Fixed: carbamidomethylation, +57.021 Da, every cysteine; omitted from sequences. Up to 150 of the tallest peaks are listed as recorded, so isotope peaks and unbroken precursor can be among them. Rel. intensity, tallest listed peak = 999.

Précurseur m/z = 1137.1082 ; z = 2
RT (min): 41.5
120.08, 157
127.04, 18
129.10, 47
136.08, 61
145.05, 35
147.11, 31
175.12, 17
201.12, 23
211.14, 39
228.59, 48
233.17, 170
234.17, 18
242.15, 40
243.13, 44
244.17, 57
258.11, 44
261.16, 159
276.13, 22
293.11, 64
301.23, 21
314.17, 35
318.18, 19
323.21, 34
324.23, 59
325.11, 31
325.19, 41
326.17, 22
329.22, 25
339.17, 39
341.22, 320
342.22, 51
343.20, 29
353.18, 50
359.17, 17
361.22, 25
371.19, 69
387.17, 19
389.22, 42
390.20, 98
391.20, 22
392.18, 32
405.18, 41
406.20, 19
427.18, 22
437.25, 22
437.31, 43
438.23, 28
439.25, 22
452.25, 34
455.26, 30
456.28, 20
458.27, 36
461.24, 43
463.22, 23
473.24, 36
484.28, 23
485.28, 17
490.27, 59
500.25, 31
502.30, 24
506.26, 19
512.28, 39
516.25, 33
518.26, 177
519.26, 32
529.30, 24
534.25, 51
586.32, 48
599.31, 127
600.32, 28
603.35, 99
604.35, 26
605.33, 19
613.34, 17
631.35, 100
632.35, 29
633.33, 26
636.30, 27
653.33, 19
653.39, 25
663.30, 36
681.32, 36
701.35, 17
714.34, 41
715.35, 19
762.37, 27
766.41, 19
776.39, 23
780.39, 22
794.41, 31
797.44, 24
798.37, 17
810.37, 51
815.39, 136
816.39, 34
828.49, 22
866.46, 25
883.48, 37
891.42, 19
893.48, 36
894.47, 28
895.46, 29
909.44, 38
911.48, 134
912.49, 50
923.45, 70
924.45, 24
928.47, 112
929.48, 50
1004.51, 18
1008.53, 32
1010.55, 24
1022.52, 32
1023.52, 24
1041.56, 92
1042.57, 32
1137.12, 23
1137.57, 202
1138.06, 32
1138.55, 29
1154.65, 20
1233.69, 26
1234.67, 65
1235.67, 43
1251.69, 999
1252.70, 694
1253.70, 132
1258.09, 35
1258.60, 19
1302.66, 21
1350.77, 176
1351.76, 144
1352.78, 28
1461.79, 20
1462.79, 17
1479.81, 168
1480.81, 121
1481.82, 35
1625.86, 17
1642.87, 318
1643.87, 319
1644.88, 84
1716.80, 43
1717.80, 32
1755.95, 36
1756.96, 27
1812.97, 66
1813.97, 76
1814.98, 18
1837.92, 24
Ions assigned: 147.11 [y1 +K], 244.17 [y2 +P], 341.22 [y3 +P], 455.26 [y4 +N], 512.28 [y5 +G], 599.31 [y6 +S], 714.34 [y7 +D], 815.39 [y8 +T], 928.47 [y9 +I], 1041.56 [y10 +I], 1154.65 [y11 +I], 1251.69 [y12 +P], 1350.77 [y13 +V], 1479.81 [y14 +E], 1642.87 [y15 +Y], 1755.95 [y16 +I], 1812.97 [y17 +G], 261.16 [b2 +FL], 390.20 [b3 +E], 461.24 [b4 +A], 518.26 [b5 +G], 631.35 [b6 +I], 794.41 [b7 +Y], 923.45 [b8 +E], 1022.52 [b9 +V], 129.10 [y1-H2O], 323.21 [y3-H2O], 437.25 [y4-H2O], 438.23 [y4-NH3], 798.37 [y8-NH3], 1233.69 [y12-H2O], 1234.67 [y12-NH3], 1461.79 [y14-H2O], 500.25 [b5-H2O], 613.34 [b6-H2O], 776.39 [b7-H2O], 1004.51 [b9-H2O], 233.17 [a2], 490.27 [a5], 603.35 [a6], 766.41 [a7], 895.46 [a8], 211.14 [int. PI], 242.15 [int. AGI], 243.13 [int. LE], 258.11 [int. EAG], 293.11 [int. YE], 314.17 [int. LEA], 324.23 [int. PII], 326.17 [int. EVP], 371.19 [int. LEAG], 392.18 [int. YEV], 406.20 [int. IYE], 437.31 [int. PIII], 439.25 [int. EVPI], 463.22 [int. GIYE], 653.39 [int. PIIITD], 120.08 [immonium F], 136.08 [immonium Y], 234.17 [a2 isotope], 342.22 [y3 isotope], 391.20 [b3 isotope], 519.26 [b5 isotope], 600.32 [y6 isotope], 604.35 [a6 isotope], 632.35 [b6 isotope], 715.35 [y7 isotope], 816.39 [y8 isotope], 924.45 [b8 isotope], 929.48 [y9 isotope], 1023.52 [b9 isotope], 1042.57 [y10 isotope], 1235.67 [y12-NH3 isotope], 1252.70 [y12 isotope], 1253.70 [y12 2nd isotope], 1351.76 [y13 isotope], 1352.78 [y13 2nd isotope], 1462.79 [y14-H2O isotope], 1480.81 [y14 isotope], 1481.82 [y14 2nd isotope], 1643.87 [y15 isotope], 1644.88 [y15 2nd isotope], 1756.96 [y16 isotope], 1813.97 [y17 isotope], 1814.98 [y17 2nd isotope]
ID: FLEAGIYEVPIIITDSGNPPK - 99%
PTMs: none
Formula: C106H165N23O32
Explained intensity: 77%
Bond coverage: 19 of 20
From protein: Cadherin-2 (CDH2, P19022)
Order not fixed by the main ion series: F1-L2

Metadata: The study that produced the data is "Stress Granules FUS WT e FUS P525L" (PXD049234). Taxon: Homo sapiens. The study characterises the protein content of stress granules in a neural human cell model carrying wild-type FUS or the ALS-linked FUS P525L mutant. Stress granules induced by arsenite were immunoprecipitated through GFP-tagged G3BP1, with beads-only controls, in triplicate. Experimental condition: material: stress granule immunoprecipitate; genotype: FUS wild type; treatment: anti-GFP pull-down (GFP-G3BP1); stress: sodium arsenite 0.5 mM. Cleavage enzyme: trypsin. Spectra were recorded on Orbitrap Exploris 480 using HCD fragmentation.